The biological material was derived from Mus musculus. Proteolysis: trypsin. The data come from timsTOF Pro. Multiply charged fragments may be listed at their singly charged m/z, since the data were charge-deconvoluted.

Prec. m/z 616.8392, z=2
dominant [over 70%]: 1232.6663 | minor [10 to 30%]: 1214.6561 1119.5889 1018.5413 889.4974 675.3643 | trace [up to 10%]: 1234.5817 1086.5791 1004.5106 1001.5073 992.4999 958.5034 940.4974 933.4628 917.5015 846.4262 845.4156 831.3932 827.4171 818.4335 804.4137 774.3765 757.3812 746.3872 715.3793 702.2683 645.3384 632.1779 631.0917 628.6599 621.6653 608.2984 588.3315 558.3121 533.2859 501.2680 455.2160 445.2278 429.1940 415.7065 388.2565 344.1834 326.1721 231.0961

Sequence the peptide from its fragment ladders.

The neutral mass calculated from the precursor m/z 616.8392 and charge 2+ is 1231.664 Da.

Take water plus a proton (19.018) as the start and read the y series from the C-terminus:
y ion 388.2565: +369.2387 = residues not identified by this step
y ion 588.3315: +200.0750 = tentatively A + E, order unknown
y ion 675.3643: +87.0328 = S
y ion 889.4974: +214.1331 = tentatively L/I + T, order unknown
y ion 1018.5413: +129.0439 = E
y ion 1119.5889: +101.0476 = T
From: last y ion; to: whole peptide (MH+); difference: 113.08 = L/I

b series read N-terminus first; origin at a proton (1.007):
b ion 344.1834: +343.1761 = residues not identified by this step
b ion 558.3121: +214.1287 = tentatively L/I + T, order unknown
b ion 645.3384: +87.0263 = S
b ion 774.3765: +129.0381 = E
b ion 845.4156: +71.0391 = A
b ion 958.5034: +113.0878 = L/I
b ion 1086.5791: +128.0757 = Q
Remainder from the last b ion to MH+ minus water: 128.08 = K

Together the steps give LTE{214.1287}SEALQK, with each open stretch written as its mass. L is written for L/I.

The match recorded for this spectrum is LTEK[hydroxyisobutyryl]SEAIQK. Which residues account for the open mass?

The gap of 214.1287 is K[hydroxyisobutyryl], calculated 214.132.
Total: 1231.666 Da calculated, 1231.664 Da from the precursor.

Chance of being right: 90%
Fragment annotation: 388.2565 y3 | 588.3315 y5 | 675.3643 y6 | 889.4974 y7 | 1018.5413 y8 | 1119.5889 y9 | 344.1834 b3 | 558.3121 b4 | 645.3384 b5 | 774.3765 b6 | 845.4156 b7 | 958.5034 b8 | 1086.5791 b9 | 1001.5073 y8-NH3 | 501.2680 y8-NH3(2+) | 326.1721 b3-H2O | 827.4171 b7-H2O | 940.4974 b8-H2O | 746.3872 a6 | 1232.6663 p | 445.2278 int(TEK[hydroxyisobutyryl])